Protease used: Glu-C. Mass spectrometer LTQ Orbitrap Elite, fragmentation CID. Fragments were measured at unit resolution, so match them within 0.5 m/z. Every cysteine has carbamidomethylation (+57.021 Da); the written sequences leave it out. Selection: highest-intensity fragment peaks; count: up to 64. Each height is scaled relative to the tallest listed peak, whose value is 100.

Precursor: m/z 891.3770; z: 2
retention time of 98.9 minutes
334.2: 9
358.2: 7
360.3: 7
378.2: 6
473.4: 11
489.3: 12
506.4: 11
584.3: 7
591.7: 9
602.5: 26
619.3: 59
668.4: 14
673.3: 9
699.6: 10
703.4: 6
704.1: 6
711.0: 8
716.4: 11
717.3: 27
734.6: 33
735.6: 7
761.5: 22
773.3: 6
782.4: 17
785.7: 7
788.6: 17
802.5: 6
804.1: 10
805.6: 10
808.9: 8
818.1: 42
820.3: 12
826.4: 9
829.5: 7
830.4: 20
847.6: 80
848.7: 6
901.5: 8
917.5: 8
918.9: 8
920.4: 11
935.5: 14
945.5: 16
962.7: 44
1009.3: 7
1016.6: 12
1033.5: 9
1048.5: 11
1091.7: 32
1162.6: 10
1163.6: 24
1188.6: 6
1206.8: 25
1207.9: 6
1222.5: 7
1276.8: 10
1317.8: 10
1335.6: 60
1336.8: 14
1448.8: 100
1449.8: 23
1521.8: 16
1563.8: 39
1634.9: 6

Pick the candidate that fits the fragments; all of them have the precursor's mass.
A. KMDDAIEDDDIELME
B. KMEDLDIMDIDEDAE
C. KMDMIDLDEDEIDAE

C, namely KMDMIDLDEDEIDAE. Matches (b and y ions) = 3 for A, 8 for B and 20 for C.

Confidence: secure
Ion assignments:
b12+ 1448.8
b7+ 847.6
b11+ 1335.6
b5+ 619.3
b8+ 962.7
b14++ 818.1
b13+ 1563.8
b6+ 734.6
b9+ 1091.7
b6-NH3+ 717.3
b5-NH3+ 602.5
b10+ 1206.8
y10+ 1163.6
b12+ M+1 1449.8
b7-NH3+ 830.4
b13++ 782.4
b8-NH3+ 945.5
b11+ M+1 1336.8
y8+ 935.5
b11++ 668.4
y7+ 820.3
b4-NH3+ 489.3
b6-H2O+ 716.4
y9+ 1048.5
b4+ 506.4
y11+ 1276.8
y3+ 334.2
y6-H2O+ 673.3
y8-H2O+ 917.5
b7-H2O+ 829.5
b6+ M+1 735.6
b3-NH3+ 358.2
b10-H2O+ 1188.6
b7+ M+1 848.7
b14+ 1634.9
y7-H2O+ 802.5
b10+ M+1 1207.9